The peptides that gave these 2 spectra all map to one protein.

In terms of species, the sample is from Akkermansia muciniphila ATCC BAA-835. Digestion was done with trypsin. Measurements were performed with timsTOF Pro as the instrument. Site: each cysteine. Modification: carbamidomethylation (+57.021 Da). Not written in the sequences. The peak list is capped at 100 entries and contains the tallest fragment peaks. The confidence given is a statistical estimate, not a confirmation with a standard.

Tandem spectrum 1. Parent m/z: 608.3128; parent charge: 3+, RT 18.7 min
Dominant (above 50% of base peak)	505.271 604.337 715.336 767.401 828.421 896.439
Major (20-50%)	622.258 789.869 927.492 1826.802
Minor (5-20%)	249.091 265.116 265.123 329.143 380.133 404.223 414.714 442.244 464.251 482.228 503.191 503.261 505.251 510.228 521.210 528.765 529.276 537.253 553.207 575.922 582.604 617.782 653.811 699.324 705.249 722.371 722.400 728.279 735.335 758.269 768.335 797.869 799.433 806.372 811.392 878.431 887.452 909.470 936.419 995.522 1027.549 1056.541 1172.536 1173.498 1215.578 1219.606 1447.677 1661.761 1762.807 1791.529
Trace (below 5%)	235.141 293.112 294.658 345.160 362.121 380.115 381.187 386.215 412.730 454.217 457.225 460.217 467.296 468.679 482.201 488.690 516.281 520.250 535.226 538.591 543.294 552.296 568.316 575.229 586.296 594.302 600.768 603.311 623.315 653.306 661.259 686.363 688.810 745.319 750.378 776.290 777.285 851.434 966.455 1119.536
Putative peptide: KNPYPDLVEYVTTQR (almost certain)
Identified fragments: y5+ (604.34); y4+ (505.27); y7+ (896.44); y6+ (767.40); b7+ (828.42); b6+ (715.34); b8+ (927.49); b9+ (1056.54); b7-NH3+ (811.39); y8+ (995.52); y7-H2O+ (878.43); b7++ (414.71); y3+ (404.22); b9++ (528.77); b10+ (1219.61); internal-EY-CO (265.12); b4+ (503.26); b8-H2O+ (909.47); b8++ (464.25); y10-H2O++ (603.31); internal-EY (293.11); y3-H2O+ (386.22); b9-NH3++ (520.25); internal-DLVE (457.23); y6-NH3+ (750.38)

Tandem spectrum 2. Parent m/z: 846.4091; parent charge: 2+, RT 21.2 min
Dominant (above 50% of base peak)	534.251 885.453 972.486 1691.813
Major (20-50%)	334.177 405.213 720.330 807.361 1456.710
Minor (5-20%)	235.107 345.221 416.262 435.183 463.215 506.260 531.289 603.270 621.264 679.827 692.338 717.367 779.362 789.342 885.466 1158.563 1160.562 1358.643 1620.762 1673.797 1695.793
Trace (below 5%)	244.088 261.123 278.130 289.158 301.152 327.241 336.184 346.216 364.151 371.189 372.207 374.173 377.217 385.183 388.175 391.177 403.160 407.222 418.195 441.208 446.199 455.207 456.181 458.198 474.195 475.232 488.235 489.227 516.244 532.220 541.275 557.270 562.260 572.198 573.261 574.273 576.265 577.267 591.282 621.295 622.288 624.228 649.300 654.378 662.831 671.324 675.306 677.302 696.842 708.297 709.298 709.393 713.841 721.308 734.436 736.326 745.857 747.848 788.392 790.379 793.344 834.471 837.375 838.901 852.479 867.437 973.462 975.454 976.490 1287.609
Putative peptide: AYVAEWSPAWDAGLR (almost certain)
Identified fragments: y8+ (885.45); precursor+ (1691.81); y9+ (972.49); b5+ (534.25); b6+ (720.33); b7+ (807.36); b3+ (334.18); b4+ (405.21); y5+ (531.29); a6+ (692.34); y10+ (1158.56); internal-YVAE (463.22); b2+ (235.11); a5+ (506.26); y3+ (345.22); y12++ (679.83); b7-H2O+ (789.34); y12+ (1358.64); y14+ (1620.76); y6+ (717.37); y4+ (416.26); y7+ (788.39); y11+ (1287.61); internal-AEWS (474.20); y12-NH3++ (671.32); y8-H2O+ (867.44); a4+ (377.22); b9+ (975.45); b5-H2O+ (516.24); internal-EWS (403.16)

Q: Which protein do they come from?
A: PDZ domain-containing protein (Amuc_0119, B2ULS0).

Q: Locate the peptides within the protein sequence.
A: AYVAEWSPAWDAGLR (310-324), KNPYPDLVEYVTTQR (336-350).

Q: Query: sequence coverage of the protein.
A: The peptides cover 30 of the 439 residues, i.e. 7%.